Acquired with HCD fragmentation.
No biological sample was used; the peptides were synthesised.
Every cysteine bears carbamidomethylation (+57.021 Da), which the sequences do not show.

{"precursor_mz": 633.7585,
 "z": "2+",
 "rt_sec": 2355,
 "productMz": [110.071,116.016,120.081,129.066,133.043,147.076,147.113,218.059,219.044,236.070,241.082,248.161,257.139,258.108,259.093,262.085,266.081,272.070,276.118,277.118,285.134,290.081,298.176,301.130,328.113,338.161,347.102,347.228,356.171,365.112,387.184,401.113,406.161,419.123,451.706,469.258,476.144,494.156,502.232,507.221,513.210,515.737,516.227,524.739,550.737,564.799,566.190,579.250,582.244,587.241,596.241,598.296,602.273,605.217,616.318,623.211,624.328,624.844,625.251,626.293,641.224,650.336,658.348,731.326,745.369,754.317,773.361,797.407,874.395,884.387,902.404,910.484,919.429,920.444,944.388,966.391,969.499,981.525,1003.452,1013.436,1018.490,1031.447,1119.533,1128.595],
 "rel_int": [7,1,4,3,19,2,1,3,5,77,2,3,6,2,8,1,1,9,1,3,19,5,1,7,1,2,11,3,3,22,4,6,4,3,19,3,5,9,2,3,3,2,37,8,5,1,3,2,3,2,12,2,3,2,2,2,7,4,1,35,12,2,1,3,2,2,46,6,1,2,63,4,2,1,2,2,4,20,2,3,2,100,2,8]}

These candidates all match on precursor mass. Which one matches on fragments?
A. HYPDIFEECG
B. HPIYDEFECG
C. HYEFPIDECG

Chosen: A (HYPDIFEECG).

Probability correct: 0.99
Peaks accounted for:
- immonium H, 110.071
- immonium F, 120.081
- immonium C(cam), 133.043
- y2-H2O+, 218.059
- y2+, 236.070
- internal EE-H2O, 241.082
- internal EE, 259.093
- internal EC-CO, 262.085
- internal EC-H2O, 272.070
- internal FE, 277.118
- internal EC, 290.081
- b2+, 301.130
- y3-H2O+, 347.102
- y3+, 365.112
- b6++, 387.184
- internal EEC-H2O, 401.113
- internal FEE, 406.161
- internal EEC, 419.123
- b7++, 451.706
- y4-H2O+, 476.144
- y4+, 494.156
- b8-H2O++, 507.221
- b4+, 513.210
- b8++, 516.227
- internal FEEC, 566.190
- b9-H2O++, 587.241
- b9++, 596.241
- a5+, 598.296
- y5-H2O+, 623.211
- p-NH3++, 625.251
- b5+, 626.293
- y5+, 641.224
- internal PDIFEE, 731.326
- a6+, 745.369
- b6+, 773.361
- b7-H2O+, 884.387
- b7+, 902.404
- y8+, 966.391
- a8+, 1003.452
- b8-H2O+, 1013.436
- b8+, 1031.447